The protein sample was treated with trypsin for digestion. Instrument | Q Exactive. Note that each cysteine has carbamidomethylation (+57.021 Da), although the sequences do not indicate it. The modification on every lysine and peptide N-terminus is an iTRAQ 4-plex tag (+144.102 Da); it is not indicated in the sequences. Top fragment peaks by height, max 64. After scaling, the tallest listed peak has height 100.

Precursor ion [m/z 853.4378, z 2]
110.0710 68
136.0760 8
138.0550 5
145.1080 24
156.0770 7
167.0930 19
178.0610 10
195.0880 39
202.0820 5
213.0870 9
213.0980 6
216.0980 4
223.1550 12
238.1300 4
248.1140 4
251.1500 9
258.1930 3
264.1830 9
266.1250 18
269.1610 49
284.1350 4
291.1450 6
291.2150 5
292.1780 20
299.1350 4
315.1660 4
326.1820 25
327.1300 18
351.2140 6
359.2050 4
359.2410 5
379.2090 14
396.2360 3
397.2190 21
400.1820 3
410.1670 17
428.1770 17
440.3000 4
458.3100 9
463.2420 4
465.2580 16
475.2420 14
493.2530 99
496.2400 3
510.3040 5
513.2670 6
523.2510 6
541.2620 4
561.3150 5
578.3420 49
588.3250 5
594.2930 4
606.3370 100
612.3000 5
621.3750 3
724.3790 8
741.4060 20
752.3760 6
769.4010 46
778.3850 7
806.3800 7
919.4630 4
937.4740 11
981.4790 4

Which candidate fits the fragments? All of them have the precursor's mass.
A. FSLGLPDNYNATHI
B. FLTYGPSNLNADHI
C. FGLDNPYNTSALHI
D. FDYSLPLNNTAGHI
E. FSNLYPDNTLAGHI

FSNLYPDNTLAGHI, choice E. Number of matched b and y ions: 3 for A, 2 for B, 2 for C, 5 for D and 11 for E.

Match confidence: 99%
Identified fragments: [(110.0710, "imm. H"), (136.0760, "imm. Y"), (145.1080, "tag ion"), (167.0930, "int GH-CO"), (195.0880, "int GH"), (202.0820, "int SN"), (213.0870, "int PD"), (216.0980, "int NT"), (251.1500, "y2-H2O"), (264.1830, "a1"), (266.1250, "int AGH"), (269.1610, "y2"), (292.1780, "b1"), (315.1660, "int SNL"), (326.1820, "y3"), (327.1300, "int PDN"), (351.2140, "a2"), (379.2090, "b2"), (397.2190, "y4"), (428.1770, "int PDNT"), (465.2580, "a3"), (475.2420, "b3-H2O"), (493.2530, "b3"), (510.3040, "y5"), (541.2620, "int PDNTL"), (578.3420, "a4"), (588.3250, "b4-H2O"), (606.3370, "b4"), (612.3000, "int PDNTLA"), (741.4060, "a5"), (752.3760, "b5-NH3"), (769.4010, "b5"), (919.4630, "y9-H2O"), (937.4740, "y9"), (981.4790, "b7")]